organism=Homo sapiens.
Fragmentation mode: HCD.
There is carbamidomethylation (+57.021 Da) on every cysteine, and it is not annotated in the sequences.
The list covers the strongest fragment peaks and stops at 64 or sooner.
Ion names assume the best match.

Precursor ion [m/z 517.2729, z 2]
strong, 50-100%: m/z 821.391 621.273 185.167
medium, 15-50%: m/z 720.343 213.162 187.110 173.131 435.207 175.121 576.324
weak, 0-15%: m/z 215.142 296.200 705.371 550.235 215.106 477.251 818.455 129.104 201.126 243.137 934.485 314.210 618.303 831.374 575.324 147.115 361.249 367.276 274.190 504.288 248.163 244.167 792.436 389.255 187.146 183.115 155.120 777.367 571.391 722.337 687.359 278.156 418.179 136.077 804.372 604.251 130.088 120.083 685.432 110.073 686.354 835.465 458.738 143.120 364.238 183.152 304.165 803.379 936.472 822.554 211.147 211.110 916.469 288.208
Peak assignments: 175.121 y1+ | 304.165 y2+ | 435.207 y3+ | 550.235 y4+ | 621.273 y5+ | 720.343 y6+ | 821.391 y7+ | 934.485 y8+ | 213.162 b2+ | 314.210 b3+ | 418.179 y3-NH3+ | 604.251 y5-NH3+ | 803.379 y7-H2O+ | 804.372 y7-NH3+ | 916.469 y8-H2O+ | 458.738 y8-H2O++ | 296.200 b3-H2O+ | 185.167 a2+ | 173.131 TV-CO internal | 183.115 TV-H2O internal | 187.146 LT-CO internal | 201.126 TV internal | 215.142 LT internal
Interpretation: VLTVADMER (near certain, 99%)
Taxon: Homo sapiens | Measured neutral mass: 1032.531 Da